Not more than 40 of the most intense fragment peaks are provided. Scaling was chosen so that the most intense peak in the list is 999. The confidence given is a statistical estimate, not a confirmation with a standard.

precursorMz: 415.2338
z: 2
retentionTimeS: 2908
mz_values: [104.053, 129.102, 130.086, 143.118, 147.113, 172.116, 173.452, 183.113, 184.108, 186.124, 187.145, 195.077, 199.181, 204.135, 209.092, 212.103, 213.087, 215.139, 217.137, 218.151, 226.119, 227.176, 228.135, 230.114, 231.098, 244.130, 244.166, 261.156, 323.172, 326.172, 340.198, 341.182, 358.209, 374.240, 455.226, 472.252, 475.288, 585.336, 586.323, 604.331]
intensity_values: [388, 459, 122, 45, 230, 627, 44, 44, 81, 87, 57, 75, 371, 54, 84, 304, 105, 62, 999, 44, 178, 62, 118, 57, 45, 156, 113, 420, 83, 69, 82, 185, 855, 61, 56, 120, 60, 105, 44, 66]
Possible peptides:
1. MILNPNK: confident
Molecular formula: C36H64N10O10S
Monoisotopic mass: 828.4528 Da
Precursor error: +0.3 ppm
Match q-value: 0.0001
Protein's organism: Fusobacterium nucleatum
Order taken from the database: M1-I2, L3-P5
Peak assignments: a2 at 217.14; y1-H2O at 129.10; y2 at 261.16; M immonium at 104.05; int. IL-CO at 199.18; int. NP at 212.10; y1 at 147.11; y3-NH3 at 341.18; y2-NH3 at 244.13; y1-NH3 at 130.09; int. LN at 228.14; y5 at 585.34; y3-H2O at 340.20; int. NP-CO at 184.11; int. IL at 227.18

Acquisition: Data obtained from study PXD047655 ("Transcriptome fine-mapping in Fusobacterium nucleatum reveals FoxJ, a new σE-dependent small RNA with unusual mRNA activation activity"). Material from Fusobacterium nucleatum subsp. nucleatum ATCC 23726 was analysed. Protease: trypsin. Acquisition details: instrument Orbitrap Fusion, fragmentation HCD.